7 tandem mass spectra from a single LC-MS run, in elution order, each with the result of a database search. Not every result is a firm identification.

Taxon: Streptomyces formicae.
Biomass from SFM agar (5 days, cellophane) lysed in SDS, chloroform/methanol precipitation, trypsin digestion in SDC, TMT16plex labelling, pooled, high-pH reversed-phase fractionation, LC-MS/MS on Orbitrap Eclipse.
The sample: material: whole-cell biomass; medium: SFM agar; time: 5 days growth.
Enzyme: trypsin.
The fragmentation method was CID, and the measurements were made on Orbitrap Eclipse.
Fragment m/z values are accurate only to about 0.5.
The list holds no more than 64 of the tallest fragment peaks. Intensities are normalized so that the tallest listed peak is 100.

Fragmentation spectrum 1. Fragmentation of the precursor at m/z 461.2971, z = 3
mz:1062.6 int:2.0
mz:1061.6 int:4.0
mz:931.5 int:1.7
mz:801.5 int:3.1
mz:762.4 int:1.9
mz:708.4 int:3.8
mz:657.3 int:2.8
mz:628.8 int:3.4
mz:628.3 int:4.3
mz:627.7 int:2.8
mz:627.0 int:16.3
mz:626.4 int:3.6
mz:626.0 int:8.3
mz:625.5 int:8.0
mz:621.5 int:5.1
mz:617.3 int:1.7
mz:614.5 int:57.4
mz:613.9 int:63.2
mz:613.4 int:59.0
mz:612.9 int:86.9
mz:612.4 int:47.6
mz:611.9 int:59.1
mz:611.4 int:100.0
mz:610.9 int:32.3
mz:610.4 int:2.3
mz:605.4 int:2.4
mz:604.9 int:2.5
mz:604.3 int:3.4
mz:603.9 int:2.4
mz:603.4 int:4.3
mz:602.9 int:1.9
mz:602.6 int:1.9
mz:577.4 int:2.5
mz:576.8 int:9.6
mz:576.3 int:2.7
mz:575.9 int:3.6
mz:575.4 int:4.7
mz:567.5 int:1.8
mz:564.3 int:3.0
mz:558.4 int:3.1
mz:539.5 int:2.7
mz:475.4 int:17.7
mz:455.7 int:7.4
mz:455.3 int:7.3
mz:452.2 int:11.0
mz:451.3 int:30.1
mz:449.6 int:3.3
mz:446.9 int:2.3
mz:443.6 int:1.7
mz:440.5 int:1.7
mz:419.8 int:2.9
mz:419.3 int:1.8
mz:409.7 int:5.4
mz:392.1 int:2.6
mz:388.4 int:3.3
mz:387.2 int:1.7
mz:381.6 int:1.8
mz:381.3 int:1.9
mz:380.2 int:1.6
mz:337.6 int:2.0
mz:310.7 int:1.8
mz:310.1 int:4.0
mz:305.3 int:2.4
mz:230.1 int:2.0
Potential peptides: {"(tmtpro)-RNVSGIK(tmtpro)": "85%"}
PTMs: a TMTpro tag on the N-terminus and a TMTpro tag on K7; Precursor error: -0.3 ppm; Protein match: Putative carboxypeptidase (KY5_7109, A0A291QKS6); Stretches of unproven order: R1-N2
Peak annotations: 409.7 -> b(5)++, 451.3 -> y(1)+, 452.2 -> y(1)+ isotope, 558.4 -> b(2)-NH3+, 564.3 -> y(2)+, 575.4 -> b(2)+, 603.4 -> y(3)-H2O+, 621.5 -> y(3)+, 657.3 -> b(3)-NH3+, 708.4 -> y(4)+, 931.5 -> b(6)+

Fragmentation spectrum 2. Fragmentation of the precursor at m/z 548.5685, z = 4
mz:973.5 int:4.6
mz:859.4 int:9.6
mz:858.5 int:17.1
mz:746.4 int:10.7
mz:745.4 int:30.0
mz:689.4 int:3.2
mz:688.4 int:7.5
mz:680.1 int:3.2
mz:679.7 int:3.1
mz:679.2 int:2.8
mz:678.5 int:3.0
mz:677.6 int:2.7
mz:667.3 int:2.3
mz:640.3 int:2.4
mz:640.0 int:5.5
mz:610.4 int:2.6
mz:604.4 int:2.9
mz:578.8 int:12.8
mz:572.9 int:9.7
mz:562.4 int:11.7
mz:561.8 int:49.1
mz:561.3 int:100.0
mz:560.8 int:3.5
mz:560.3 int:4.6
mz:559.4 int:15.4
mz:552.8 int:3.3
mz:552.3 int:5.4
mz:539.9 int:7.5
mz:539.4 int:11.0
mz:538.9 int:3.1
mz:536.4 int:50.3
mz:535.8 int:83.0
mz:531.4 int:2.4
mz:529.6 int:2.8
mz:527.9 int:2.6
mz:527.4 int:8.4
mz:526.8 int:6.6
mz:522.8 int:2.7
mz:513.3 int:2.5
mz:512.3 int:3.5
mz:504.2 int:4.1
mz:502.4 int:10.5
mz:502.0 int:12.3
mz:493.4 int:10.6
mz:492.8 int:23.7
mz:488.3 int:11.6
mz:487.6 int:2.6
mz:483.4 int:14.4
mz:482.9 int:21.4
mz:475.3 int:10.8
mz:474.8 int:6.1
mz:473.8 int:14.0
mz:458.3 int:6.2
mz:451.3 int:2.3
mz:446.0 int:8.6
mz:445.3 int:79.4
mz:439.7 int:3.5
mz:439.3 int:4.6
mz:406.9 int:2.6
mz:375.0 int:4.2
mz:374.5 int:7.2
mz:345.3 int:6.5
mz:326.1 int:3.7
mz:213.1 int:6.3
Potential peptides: {"(tmtpro)-RPVVIN(deam)HPDLGETIAVR": "90%"}
PTMs: a TMTpro tag on the N-terminus and deamidation on N6; Precursor error: +0.2 ppm; Protein match: Dihydrolipoamide acetyltransferase component of pyruvate dehydrogenase complex (KY5_2166, A0A291Q6W9); Stretches of unproven order: R1-N6, A15-R17
Peak annotations: 345.3 -> y(3)+, 445.3 -> b(9)+++, 458.3 -> y(4)+, 492.8 -> b(6)++, 535.8 -> y(10)++, 559.4 -> y(5)+, 560.3 -> y(5)+ isotope, 561.3 -> b(7)++, 578.8 -> b(13)+++, 604.4 -> y(11)++, 688.4 -> y(6)+, 689.4 -> y(6)+ isotope, 745.4 -> y(7)+, 746.4 -> y(7)+ isotope, 858.5 -> y(8)+, 859.4 -> y(8)+ isotope, 973.5 -> y(9)+

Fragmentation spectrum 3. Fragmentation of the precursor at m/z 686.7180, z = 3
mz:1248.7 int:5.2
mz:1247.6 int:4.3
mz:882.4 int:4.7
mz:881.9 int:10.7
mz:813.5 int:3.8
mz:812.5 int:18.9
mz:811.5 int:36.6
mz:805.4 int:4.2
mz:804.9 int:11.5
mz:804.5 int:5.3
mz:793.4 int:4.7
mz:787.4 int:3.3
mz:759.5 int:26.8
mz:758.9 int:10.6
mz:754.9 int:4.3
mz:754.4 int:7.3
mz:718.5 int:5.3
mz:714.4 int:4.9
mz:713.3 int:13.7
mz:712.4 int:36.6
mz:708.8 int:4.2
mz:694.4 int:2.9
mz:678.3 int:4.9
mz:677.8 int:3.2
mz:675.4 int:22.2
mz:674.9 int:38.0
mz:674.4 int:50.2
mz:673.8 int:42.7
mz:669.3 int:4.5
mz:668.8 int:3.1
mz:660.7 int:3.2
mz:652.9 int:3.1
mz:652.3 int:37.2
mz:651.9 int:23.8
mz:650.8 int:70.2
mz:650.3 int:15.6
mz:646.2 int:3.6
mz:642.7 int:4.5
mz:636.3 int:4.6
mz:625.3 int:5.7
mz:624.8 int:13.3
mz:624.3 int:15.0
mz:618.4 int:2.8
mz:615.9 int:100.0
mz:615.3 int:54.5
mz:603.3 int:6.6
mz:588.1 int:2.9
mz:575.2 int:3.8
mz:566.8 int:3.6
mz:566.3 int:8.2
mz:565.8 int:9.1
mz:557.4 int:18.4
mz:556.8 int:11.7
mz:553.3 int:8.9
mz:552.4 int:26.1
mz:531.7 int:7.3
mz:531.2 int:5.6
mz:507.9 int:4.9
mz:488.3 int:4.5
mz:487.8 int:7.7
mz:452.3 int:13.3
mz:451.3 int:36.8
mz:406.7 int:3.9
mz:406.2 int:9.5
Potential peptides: {"(tmtpro)-AELVGAESSVVC(cam)TK(tmtpro)": "90%"}
PTMs: a TMTpro tag on the N-terminus, carbamidomethylation on C12 and a TMTpro tag on K14; Precursor error: -0.1 ppm; Protein match: Probable subtilase-type protease inhibitor (sti, A0A291Q0S2); Stretches of unproven order: A1-L3, V4-E7, S8-V10
Peak annotations: 406.2 -> y(4)++, 451.3 -> y(1)+, 452.3 -> y(1)+ isotope, 487.8 -> b(7)++, 552.4 -> y(2)+, 553.3 -> y(2)+ isotope, 565.8 -> b(9)-H2O++, 615.3 -> b(10)-H2O++, 618.4 -> b(3)+, 624.3 -> b(10)++, 674.4 -> b(11)++, 694.4 -> y(3)-H2O+, 712.4 -> y(3)+, 713.3 -> y(3)+ isotope, 793.4 -> y(4)-H2O+, 804.5 -> b(13)++, 811.5 -> y(4)+, 812.5 -> y(4)+ isotope, 1247.6 -> b(10)+

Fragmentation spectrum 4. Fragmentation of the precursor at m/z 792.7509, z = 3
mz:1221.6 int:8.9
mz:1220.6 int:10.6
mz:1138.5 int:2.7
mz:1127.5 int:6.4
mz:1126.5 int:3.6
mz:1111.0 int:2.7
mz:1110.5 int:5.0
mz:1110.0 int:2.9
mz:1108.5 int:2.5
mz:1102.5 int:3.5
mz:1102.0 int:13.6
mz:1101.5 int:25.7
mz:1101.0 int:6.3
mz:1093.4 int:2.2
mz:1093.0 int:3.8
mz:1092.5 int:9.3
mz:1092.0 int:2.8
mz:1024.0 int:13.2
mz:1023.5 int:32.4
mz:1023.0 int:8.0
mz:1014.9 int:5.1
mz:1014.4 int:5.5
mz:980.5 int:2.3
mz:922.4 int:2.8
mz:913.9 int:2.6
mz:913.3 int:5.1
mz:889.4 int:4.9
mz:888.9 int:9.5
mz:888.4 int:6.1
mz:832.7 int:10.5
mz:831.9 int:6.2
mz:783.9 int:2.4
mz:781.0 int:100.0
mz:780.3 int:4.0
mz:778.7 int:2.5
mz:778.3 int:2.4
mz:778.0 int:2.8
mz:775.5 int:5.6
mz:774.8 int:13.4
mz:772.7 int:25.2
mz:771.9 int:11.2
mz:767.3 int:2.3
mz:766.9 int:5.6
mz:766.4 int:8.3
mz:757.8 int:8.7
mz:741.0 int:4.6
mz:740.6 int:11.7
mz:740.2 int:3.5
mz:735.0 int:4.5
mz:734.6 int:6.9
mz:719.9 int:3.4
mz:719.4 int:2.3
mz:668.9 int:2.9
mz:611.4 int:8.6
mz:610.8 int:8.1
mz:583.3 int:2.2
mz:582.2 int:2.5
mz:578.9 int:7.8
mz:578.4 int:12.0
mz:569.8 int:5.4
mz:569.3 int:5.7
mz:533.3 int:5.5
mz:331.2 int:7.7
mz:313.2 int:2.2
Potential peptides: {"(tmtpro)-LDRWETDLNTNIPGDRR with an M+1 precursor": "85%"}
PTMs: a TMTpro tag on the N-terminus; Protein match: Beta-lactamase (KY5_5681c, A0A291QG68); Stretches of unproven order: L1-D2, R3-D7, L8-T10, P13-D15
Peak annotations: 313.2 -> y(2)-H2O+, 331.2 -> y(2)+, 533.3 -> b(2)+, 578.4 -> y(10)++, 610.8 -> b(7)++, 774.8 -> b(10)++, 831.9 -> b(11)++, 888.9 -> b(12)++, 1023.5 -> b(15)++, 1092.5 -> b(16)-H2O++ or b(16)-NH3++, 1101.5 -> b(16)++, 1220.6 -> b(7)+, 1221.6 -> b(7)+ isotope

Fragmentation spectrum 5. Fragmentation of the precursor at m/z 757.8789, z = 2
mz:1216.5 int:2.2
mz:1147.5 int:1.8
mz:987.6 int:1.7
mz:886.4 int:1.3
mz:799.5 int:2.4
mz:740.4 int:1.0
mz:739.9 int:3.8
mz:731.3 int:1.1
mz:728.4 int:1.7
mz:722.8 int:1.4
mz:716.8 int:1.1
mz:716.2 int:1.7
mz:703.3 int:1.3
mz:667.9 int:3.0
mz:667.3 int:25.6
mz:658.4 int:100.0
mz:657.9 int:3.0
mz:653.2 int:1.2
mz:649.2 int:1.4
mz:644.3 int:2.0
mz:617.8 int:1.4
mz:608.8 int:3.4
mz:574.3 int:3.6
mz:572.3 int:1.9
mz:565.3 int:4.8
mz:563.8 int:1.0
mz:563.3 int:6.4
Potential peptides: {"(tmtpro)-FLYASTC(cam)SVY": "90%"}
PTMs: a TMTpro tag on the N-terminus and carbamidomethylation on C7; Precursor error: -1.0 ppm; Protein match: UDP-glucose 4-epimerase (KY5_0153c, A0A291Q0G1); Stretches of unproven order: F1-L2, Y3-A4, S5-V9
Peak annotations: 565.3 -> b(2)+, 667.3 -> b(9)++, 799.5 -> b(4)+, 1216.5 -> b(8)-H2O+

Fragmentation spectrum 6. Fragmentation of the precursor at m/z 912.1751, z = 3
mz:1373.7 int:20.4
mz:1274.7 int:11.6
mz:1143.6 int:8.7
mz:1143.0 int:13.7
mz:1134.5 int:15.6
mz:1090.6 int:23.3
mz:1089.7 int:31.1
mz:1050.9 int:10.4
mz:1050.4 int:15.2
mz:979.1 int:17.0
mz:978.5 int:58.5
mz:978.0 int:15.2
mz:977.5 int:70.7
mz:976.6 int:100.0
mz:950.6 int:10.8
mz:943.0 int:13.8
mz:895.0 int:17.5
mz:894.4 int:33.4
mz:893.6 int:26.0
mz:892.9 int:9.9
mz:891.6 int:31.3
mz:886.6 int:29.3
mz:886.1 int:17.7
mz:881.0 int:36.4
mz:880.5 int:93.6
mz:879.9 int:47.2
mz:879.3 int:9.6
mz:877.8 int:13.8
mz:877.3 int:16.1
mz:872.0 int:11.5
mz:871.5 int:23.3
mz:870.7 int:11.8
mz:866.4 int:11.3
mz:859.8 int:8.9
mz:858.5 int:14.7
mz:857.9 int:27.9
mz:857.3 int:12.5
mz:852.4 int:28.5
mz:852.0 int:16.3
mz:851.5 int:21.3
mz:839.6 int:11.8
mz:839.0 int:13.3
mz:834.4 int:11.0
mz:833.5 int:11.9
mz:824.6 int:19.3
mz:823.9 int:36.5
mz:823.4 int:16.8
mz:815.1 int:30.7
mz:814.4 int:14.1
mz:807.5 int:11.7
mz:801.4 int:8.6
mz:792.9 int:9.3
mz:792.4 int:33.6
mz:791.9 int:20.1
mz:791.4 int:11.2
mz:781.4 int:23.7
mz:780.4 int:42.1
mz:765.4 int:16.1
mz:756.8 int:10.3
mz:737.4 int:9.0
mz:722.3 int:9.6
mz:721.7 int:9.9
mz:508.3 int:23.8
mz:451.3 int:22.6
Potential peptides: {"GHVVAWAQLPVETGTVLPVPGGTPPVR": "80%"}
Peak annotations: 451.3 -> y(4)-NH3+, 780.4 -> y(8)+, 781.4 -> y(8)+ isotope, 823.9 -> b(16)++, 879.3 -> y(9)+, 880.5 -> b(17)++, 976.6 -> y(10)+, 977.5 -> y(10)+ isotope, 978.0 -> b(19)++, 1089.7 -> y(11)+, 1090.6 -> y(11)+ isotope, 1134.5 -> b(23)++

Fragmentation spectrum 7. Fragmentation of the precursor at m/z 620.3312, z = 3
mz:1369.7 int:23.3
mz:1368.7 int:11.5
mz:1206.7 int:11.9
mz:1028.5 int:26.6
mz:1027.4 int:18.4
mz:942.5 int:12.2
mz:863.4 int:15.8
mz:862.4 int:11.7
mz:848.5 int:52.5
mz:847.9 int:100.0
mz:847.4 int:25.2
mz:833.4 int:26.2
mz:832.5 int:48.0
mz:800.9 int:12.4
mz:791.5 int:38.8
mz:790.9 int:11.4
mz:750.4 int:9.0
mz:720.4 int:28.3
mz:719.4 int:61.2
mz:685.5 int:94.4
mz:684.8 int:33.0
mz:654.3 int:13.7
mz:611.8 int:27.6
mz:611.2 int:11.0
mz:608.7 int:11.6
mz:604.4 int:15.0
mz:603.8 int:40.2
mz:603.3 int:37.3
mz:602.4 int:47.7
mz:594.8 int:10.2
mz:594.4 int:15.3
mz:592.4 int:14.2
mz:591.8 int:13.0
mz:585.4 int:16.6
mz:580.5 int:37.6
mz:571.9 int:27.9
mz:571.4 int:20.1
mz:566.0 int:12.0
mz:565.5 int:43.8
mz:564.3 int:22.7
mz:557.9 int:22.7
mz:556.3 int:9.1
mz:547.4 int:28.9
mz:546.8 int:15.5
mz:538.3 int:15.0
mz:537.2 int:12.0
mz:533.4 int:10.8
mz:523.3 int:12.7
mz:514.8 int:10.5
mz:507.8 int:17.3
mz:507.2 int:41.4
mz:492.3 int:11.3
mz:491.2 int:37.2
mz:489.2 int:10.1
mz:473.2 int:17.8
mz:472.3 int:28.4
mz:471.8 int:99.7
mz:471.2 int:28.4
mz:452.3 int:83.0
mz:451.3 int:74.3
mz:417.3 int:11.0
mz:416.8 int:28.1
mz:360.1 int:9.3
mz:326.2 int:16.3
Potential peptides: {"(tmtpro)-DAVELPYLYPDLF": "90%"}
PTMs: a TMTpro tag on the N-terminus; Precursor error: -0.4 ppm; Protein match: AAA ATPase forming ring-shaped complexes (arc, A0A291Q4L0); Stretches of unproven order: D1-E4, P6-Y7, P10-D11
Peak annotations: 491.2 -> y(4)+ or b(2)+, 546.8 -> b(7)++, 594.4 -> b(8)-H2O++, 603.8 -> b(8)++, 654.3 -> y(5)+, 684.8 -> b(9)++, 719.4 -> b(4)+, 720.4 -> b(4)+ isotope, 790.9 -> b(11)++, 832.5 -> b(5)+, 833.4 -> b(5)+ isotope, 847.9 -> b(12)++, 1027.4 -> y(8)+, 1368.7 -> y(11)+ or b(9)+